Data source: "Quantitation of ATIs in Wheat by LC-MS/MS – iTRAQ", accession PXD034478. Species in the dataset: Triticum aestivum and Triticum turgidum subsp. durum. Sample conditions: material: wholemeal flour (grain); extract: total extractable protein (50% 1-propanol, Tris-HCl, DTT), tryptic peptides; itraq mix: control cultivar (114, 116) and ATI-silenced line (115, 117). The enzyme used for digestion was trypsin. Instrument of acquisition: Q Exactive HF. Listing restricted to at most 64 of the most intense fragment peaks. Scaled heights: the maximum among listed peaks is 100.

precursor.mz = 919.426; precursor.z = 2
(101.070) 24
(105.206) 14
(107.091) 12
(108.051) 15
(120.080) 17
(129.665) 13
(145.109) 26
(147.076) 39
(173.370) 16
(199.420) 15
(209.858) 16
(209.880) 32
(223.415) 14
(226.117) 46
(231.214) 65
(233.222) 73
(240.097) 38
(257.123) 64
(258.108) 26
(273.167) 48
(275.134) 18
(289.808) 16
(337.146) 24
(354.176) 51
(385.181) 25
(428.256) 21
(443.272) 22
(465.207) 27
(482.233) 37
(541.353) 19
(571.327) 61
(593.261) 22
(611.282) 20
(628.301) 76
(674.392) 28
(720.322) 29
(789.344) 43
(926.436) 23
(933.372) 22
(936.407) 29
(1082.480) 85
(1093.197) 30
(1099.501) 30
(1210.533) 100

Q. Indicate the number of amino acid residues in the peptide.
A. 14 residues in total.

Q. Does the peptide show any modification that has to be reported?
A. Yes, modified as follows: an iTRAQ 4-plex tag on the N-terminus and methylthio (MMTS) blocking on C5.

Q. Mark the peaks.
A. {"147.076": "y1+ +Q", "275.134": "y2+ +Q", "628.301": "y5+ +PQQ", "273.167": "b1+ +[iTRAQ4plex]-Q", "443.272": "b3+ +LG", "571.327": "b4+ +Q", "720.322": "b5+ +C[Methylthio]", "1082.480": "b8+ +SFQ", "1210.533": "b9+ +Q", "257.123": "y2-H2O+", "258.108": "y2-NH3+", "385.181": "y3-H2O+", "611.282": "y5-NH3+", "789.344": "b6-H2O+", "936.407": "b7-H2O+", "226.117": "internal QP", "354.176": "internal QQP", "482.233": "internal QQPQ", "101.070": "Q immonium", "120.080": "F immonium", "145.109": "cleaved tag"}

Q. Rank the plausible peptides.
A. [iTRAQ4plex]-QLGQC[Methylthio]SFQQPQQQQ (very high)

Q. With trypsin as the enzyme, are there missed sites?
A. The peptide contains none.

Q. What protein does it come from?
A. Low molecular weight glutenin subunit BP4-22 (GluB3-4, A0A2P1BXV0, Triticum turgidum), residues 274 to 287 (shared; other genes: 20).

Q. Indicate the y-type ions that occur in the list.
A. y1, y2 and y5.